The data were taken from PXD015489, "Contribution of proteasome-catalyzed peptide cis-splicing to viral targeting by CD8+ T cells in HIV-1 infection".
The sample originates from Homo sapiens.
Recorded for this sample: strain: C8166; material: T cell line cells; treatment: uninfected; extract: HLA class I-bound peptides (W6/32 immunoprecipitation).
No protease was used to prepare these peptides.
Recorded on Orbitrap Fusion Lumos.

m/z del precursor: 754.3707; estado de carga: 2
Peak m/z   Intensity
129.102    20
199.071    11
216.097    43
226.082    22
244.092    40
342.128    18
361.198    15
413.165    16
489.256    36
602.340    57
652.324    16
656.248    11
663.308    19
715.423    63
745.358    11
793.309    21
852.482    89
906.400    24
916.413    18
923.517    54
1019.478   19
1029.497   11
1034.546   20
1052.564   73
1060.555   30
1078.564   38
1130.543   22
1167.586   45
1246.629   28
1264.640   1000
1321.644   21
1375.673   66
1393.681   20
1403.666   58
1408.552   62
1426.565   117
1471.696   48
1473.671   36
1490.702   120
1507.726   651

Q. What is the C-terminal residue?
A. The residue is tryptophan (W).

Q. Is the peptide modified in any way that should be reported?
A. No, nothing to report.

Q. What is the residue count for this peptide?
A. Peptide length = 12 residues.

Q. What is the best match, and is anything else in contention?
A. NEPDEAHLIQRW (99%)

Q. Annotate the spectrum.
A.
216.097 a_2
226.082 b_2-H2O
244.092 b_2
342.128 int(EPD)
361.198 y_2
413.165 int(PDEA)
489.256 y_3
602.340 y_4
652.324 b_11(2+)
656.248 b_6
663.308 int(PDEAHL)
715.423 y_5
745.358 p-H2O(2+)
793.309 b_7
852.482 y_6
906.400 b_8
923.517 y_7
1019.478 b_9
1034.546 y_8-H2O
1052.564 y_8
1167.586 y_9
1246.629 y_10-H2O
1264.640 y_10
1375.673 y_11-H2O
1393.681 y_11
1507.726 p